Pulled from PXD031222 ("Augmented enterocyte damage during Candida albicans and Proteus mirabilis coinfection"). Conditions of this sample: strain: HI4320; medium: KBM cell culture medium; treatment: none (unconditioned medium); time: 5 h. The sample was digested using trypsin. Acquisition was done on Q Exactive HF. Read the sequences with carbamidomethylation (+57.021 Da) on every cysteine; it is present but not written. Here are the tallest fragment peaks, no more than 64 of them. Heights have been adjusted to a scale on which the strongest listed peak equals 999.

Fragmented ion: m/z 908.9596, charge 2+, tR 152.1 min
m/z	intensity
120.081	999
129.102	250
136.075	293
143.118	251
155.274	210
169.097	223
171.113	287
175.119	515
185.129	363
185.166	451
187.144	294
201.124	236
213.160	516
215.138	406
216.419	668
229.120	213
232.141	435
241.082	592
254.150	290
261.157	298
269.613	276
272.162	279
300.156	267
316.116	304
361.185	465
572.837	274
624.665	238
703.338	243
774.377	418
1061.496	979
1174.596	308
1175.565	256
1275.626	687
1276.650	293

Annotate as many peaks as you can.
175.12	y1
232.14	y2
241.08	b2-H2O
254.15	internal-TLG-H2O
272.16	internal-TLG
300.16	internal-EGL
316.12	b3
361.19	y3
703.34	y6
774.38	y7
1061.50	y10
1174.60	y11
1275.63	y12

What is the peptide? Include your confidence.
  EEGLLTLGMVAINDEGR: 0.99

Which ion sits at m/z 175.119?
It is y1 at m/z 175.119: the last residue (R), charge 1+.

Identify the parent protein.
Acetyltransferase (PMI3444, B4F2L1, Proteus mirabilis), residues 36 to 52.